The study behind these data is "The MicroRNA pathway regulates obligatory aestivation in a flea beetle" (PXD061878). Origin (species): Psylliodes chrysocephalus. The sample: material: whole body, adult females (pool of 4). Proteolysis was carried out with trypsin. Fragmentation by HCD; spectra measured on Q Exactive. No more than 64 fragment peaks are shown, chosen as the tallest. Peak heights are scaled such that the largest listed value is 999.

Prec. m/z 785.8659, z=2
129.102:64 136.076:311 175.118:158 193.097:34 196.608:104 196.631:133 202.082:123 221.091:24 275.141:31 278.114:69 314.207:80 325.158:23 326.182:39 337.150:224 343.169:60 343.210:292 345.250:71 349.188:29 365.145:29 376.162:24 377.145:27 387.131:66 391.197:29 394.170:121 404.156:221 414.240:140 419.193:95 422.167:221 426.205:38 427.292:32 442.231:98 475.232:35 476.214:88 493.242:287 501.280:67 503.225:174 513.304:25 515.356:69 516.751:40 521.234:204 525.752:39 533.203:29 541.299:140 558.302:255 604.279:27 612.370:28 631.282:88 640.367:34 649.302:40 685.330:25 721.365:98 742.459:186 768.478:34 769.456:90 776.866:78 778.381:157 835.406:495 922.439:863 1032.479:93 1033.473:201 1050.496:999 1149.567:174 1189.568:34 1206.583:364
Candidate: GSGYGVVQ(deam)SYHPYR 0.40
Measured neutral mass: 1569.717 Da
Explained peaks:
136.076 → imm Y
175.118 → y1
193.097 → internal GY-CO
202.082 → b3
221.091 → internal GY
278.114 → internal GYG
337.150 → a4
365.145 → b4
394.170 → a5
404.156 → b5-H2O
422.167 → b5
476.214 → y7^2+
493.242 → a6
503.225 → b6-H2O
516.751 → y8-H2O^2+
521.234 → b6
525.752 → y8^2+
685.330 → y11^2+
776.866 → precursor-H2O^2+
1032.479 → y8-H2O
1033.473 → y8-NH3
1050.496 → y8
1149.567 → y9
1189.568 → y10-NH3
1206.583 → y10